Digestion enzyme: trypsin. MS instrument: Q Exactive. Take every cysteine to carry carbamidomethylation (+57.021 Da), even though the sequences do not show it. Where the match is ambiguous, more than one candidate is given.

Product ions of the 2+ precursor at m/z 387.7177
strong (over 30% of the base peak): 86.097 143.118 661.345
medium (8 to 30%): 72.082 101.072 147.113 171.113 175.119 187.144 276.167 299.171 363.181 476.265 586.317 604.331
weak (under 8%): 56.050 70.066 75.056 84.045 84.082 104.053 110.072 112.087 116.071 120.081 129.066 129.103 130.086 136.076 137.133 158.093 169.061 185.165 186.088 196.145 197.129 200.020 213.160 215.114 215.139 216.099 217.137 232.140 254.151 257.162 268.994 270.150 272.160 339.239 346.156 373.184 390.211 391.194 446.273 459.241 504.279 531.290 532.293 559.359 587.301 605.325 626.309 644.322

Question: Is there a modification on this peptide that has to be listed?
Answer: None.

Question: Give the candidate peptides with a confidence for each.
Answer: IGQIMGR (99%)

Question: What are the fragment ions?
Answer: y1 (175.119), y2 (232.140), y3 (363.181), y4 (476.265), y6 (661.345), b2 (171.113), b3 (299.171), y1-NH3 (158.093), y2-NH3 (215.114), y3-NH3 (346.156), y4-NH3 (459.241), y5-NH3 (587.301), y6-NH3 (644.322), a2 (143.118), GQ internal (186.088), imm. Q-NH3 (84.045), imm. L/I (86.097), imm. Q (101.072), imm. M (104.053), imm. R-NH3 (112.087)

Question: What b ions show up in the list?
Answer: b2 and b3.